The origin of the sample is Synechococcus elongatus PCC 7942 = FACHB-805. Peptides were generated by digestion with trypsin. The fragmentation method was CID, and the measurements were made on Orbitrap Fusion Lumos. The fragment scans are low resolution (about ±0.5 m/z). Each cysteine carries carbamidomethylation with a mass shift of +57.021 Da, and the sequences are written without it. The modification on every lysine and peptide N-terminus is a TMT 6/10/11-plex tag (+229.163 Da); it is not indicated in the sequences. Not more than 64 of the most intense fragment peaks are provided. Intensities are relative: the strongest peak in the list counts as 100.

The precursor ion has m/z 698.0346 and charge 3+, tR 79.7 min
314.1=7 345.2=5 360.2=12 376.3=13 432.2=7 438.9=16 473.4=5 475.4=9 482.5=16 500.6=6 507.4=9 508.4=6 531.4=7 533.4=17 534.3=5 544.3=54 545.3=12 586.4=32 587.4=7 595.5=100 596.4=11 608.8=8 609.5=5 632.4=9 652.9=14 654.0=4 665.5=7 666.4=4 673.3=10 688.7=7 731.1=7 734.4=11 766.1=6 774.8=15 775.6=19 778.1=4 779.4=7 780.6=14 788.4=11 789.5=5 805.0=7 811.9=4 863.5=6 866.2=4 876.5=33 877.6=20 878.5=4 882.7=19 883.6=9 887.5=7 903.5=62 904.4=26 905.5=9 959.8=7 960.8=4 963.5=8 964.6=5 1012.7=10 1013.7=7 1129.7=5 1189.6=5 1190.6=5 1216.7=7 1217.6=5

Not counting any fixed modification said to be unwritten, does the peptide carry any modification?
No reportable modification.

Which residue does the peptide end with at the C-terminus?
R (arginine).

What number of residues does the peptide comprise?
It has 17 residues.

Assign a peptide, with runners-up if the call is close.
NTVPFDPESPFVTSGIR
Confidence: 99%
Not ruled out: none found

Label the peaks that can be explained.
{"y3": 345.2, "y4": 432.2, "y8^2+": 438.9, "y9^2+": 482.5, "y5": 533.4, "y5 iso1": 534.3, "b3": 544.3, "b3 iso1": 545.3, "y11-H2O^2+": 586.4, "y11^2+": 595.5, "b9^2+": 608.8, "y6": 632.4, "y12^2+": 652.9, "b11^2+": 731.1, "y14^2+": 774.8, "y7": 779.4, "b12^2+": 780.6, "b5": 788.4, "b5 iso1": 789.5, "y8": 876.5, "y8 iso1": 877.6, "b6": 903.5, "b6 iso1": 904.4, "y9": 963.5, "y9 iso1": 964.6, "b8": 1129.7, "y11": 1189.6, "y11 iso1": 1190.6, "b9": 1216.7, "b9 iso1": 1217.6}

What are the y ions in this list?
y3, y4, y5, y6, y7, y8, y9, y11, y12 and y14.

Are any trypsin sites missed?
Count: 0.